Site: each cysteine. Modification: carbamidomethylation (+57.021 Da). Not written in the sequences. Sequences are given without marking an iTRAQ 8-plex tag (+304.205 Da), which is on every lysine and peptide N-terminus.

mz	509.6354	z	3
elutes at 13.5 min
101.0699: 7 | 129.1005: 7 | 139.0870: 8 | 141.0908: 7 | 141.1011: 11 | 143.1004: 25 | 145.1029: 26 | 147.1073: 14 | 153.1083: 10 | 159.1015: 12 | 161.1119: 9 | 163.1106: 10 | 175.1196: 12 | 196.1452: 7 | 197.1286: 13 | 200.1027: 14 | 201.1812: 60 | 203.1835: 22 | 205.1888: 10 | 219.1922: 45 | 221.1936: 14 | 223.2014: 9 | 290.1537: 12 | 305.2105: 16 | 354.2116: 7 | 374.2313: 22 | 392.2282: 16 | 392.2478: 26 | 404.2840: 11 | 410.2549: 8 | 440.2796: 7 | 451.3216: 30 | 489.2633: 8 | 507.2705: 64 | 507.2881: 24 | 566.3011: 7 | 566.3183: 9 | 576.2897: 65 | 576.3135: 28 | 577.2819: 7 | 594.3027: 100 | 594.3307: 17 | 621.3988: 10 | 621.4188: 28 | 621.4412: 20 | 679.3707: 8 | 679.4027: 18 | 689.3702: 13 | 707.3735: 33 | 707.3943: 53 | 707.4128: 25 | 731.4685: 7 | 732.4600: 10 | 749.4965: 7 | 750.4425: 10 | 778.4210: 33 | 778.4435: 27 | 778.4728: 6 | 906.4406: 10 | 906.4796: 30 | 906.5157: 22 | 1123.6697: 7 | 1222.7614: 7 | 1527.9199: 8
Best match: SN[+0.9840]SLAQLGK
Match probability: 99%
Runners-up: n/a
Theoretical neutral mass: 1525.8925 Da
Precursor error: -5.3 ppm
Intensity explained: 42%
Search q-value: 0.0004
Measured neutral mass: 1525.884 Da
Residues the ladder does not order: L7-G8
Interpreted peaks: b3 at 594.3027, b3-H2O at 576.2897, b2 at 507.2705, b4 at 707.3943, b5 at 778.4210, b6 at 906.4796, y1 at 451.3216, y3 at 621.4188, b1 at 392.2478, cleaved tag at 305.2105, b4-H2O at 689.3702, y4-NH3 at 732.4600, b2-H2O at 489.2633, a3 at 566.3011, b3-NH3 at 577.2819, y4-H2O at 731.4685, Q immonium at 101.0699, y4 at 749.4965

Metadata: This one is from Arachis hypogaea. Conditions of this sample: run type: fraction series; material: shell; extract: high-pH reversed-phase peptide fraction; itraq channels: mixed treatment conditions. Proteolysis was carried out with trypsin. The data come from TripleTOF 5600.